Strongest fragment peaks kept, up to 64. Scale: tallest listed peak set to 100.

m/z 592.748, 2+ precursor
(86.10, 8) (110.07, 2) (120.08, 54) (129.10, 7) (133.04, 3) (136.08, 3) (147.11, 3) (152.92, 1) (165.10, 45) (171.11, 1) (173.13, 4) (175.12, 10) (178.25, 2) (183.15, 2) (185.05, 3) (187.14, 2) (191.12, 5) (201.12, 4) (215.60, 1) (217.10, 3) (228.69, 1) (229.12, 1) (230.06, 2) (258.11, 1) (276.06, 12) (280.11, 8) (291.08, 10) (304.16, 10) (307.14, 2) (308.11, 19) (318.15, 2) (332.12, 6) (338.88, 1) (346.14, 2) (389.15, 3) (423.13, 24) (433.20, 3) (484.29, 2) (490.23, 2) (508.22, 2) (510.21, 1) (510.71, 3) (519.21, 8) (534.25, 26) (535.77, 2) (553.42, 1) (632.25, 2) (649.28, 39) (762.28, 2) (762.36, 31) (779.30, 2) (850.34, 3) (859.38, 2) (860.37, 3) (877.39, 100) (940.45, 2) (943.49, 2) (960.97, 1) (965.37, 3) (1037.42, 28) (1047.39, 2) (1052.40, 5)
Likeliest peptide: FC[Carbamidomethyl]DIDTEER, firm, 99%
Modified residues: carbamidomethylation on C2 | Chemical formula: C48H73N13O20S | Bond coverage: 8 of 8 | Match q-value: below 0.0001 | Protein's organism: Prevotella intermedia | Precursor neutral mass: 1183.481 Da
Fragment annotation: 175.12 y1; 304.16 y2; 433.20 y3; 534.25 y4; 649.28 y5; 762.36 y6; 877.39 y7; 1037.42 y8; 519.21 y8++; 308.11 b2; 423.13 b3; 632.25 y5-NH3; 859.38 y7-H2O; 860.37 y7-NH3; 510.21 y8-H2O++; 280.11 a2; 201.12 internal DI-CO; 229.12 internal DI; 276.06 internal C[Carbamidomethyl]D; 389.15 internal C[Carbamidomethyl]DI; 86.10 imm. L/I; 120.08 imm. F; 133.04 imm. C(cam)

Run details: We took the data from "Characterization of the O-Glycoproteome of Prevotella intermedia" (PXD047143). The sample derives from Prevotella intermedia ATCC 25611 = DSM 20706. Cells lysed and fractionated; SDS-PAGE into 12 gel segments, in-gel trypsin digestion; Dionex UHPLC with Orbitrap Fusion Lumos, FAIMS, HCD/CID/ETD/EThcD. Sample details: strain: ATCC 25611. The peptides result from digestion with trypsin. Analysis was carried out on Orbitrap Fusion Lumos.